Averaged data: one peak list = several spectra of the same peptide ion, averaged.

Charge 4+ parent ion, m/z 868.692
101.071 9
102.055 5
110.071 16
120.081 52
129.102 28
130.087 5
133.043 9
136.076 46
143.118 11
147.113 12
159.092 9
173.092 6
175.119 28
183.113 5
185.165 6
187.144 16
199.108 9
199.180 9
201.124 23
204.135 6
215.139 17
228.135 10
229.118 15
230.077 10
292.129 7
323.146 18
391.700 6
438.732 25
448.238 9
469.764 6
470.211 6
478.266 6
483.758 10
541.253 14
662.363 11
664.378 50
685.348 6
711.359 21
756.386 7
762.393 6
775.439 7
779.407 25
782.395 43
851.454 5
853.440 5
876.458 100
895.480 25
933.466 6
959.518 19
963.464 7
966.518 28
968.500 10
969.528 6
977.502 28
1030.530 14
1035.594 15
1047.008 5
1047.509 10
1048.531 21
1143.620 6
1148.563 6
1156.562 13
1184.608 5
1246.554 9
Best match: ANHFAGLALAVSGFENEHLNFALATPDGTFALR
Posterior probability: 90%
Calculated mass: 3470.7371 Da | Protein: NMN amidohydrolase-like protein YfaY (yfaY, P77808) | Location: 317-349
Explained peaks: 102.055: imm(E), 110.071: imm(H), 120.081: imm(F), 173.092: int(AT), 175.119: y1, 199.108: int(TP), 228.135: int(LN), 292.129: int(SGF), 323.146: b3, 391.700: b8++, 438.732: y8++, 448.238: b9++, 470.211: b4, 483.758: b10++, 541.253: b5, 664.378: y6, 711.359: b7, 779.407: y7, 782.395: b8, 876.458: y8, 895.480: b9, 966.518: b10, 977.502: y9, 1030.530: y10-H2O, 1047.008: b20++, 1047.509: b20++ iso1, 1048.531: y10, 1143.620: y11-H2O

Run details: The sample is from Escherichia coli. Spectra were acquired by HCD fragmentation.